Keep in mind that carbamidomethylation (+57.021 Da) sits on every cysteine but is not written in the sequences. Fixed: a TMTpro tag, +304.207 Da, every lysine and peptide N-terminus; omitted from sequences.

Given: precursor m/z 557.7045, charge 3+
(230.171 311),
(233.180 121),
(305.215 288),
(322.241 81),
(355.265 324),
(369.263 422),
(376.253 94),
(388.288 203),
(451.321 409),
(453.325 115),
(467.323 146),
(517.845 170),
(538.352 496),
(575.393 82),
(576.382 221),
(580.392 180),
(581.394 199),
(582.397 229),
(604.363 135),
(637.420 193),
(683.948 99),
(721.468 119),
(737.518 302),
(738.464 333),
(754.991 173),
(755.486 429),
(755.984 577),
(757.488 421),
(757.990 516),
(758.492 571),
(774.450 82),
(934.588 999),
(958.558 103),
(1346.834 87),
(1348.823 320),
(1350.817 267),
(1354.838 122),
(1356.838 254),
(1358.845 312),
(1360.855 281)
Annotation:
305.215	intact tag
369.263	b1^2
451.321	y1
467.323	b3^2
517.845	b4^2
538.352	y2
637.420	y3
737.518	b1
738.464	y4
934.588	y6
Likeliest peptide: KPVTVSK
How sure: 99%
Close rivals: none close
Mods: only the fixed ones | Chemical formula: C58[13C]21H138N12[15N]6O19 | Calculated monoisotopic mass: 1670.0912 Da | Precursor error: +0.3 ppm | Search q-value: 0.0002 | Source protein: CTTNBP2 N-terminal-like protein (CTTNBP2NL, Q9P2B4) | Species: Homo sapiens | Order not fixed by the main ion series: P2-V3

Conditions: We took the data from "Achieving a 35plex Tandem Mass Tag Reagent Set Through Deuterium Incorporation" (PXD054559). The sample was sourced from Homo sapiens. Conditions of this sample: material: cells. Protein cleavage by trypsin. Fragmented by HCD.